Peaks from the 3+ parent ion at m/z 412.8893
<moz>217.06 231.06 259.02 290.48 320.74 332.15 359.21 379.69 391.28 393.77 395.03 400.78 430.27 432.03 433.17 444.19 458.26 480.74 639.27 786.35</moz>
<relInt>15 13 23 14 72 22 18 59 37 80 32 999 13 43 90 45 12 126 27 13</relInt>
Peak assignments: 332.15 y2 | 433.17 y3 | 480.74 y7^2+ | 259.02 b2-H2O | 639.27 b5-H2O | 393.77 b6-H2O^2+ | 444.19 b7-H2O^2+
Likeliest peptide: EFPK[Label:13C(6)15N(2)]FFTFR[Label:13C(6)15N(4)]
Certainty: 0.99
Alternatives: none found
Modified residues: a heavy SILAC label on K4 and a heavy SILAC label on R9; Formula: C50[13C]12H83N7[15N]6O13; Matched intensity: 24%; Backbone bonds with an ion: 3 of 8; Measured neutral mass: 1235.646 Da

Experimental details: The sample was taken from Homo sapiens. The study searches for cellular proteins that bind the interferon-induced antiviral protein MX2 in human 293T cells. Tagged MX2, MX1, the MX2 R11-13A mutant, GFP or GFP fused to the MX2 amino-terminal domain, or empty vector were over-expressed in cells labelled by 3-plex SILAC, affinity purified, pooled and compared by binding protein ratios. Sample conditions: strain: 293T; material: cell lysate; extract: streptavidin affinity purification. Digestion was done with trypsin. Instrument | LTQ Orbitrap Velos. Expect fragment mass errors of up to 0.5 m/z.